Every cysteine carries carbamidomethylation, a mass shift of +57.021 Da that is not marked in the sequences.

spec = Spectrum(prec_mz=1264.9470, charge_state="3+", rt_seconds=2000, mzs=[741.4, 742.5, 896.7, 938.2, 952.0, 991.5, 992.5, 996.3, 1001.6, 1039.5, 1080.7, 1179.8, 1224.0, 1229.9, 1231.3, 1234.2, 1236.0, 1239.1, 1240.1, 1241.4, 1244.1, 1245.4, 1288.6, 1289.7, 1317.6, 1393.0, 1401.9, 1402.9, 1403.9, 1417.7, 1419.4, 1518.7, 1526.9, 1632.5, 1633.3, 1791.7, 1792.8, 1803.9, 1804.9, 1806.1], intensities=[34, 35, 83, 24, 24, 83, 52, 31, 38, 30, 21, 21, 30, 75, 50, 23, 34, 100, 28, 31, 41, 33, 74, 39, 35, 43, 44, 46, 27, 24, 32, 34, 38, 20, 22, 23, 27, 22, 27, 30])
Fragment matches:
  741.4 y6
  991.5 y8
  1288.6 y11
  1791.7 y16
  1239.1 y22^2
  1317.6 b12
  1001.6 b18^2
  1179.8 b22^2
  1401.9 b26^2
  1526.9 b28^2
  1632.5 b30^2
  1417.7 y12-H2O
  992.5 y8+i
  1289.7 y11+i
  1792.8 y16+i
Call: VLDDLGYKNVTVVAEQEQPDGSFPTVSYPNPEER (prob. 0.60)

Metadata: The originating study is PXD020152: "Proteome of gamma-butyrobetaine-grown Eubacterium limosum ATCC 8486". Material from Eubacterium limosum was analysed. Sample conditions: strain: ATCC 8486; genome: CP019962.1; material: cells; treatment: gamma-butyrobetaine as growth substrate; dose: 50 mM; medium: defined anaerobic low salt medium. Proteins were proteolysed with trypsin. Analysis was carried out on Orbitrap Fusion. Expect fragment mass errors of up to 0.5 m/z.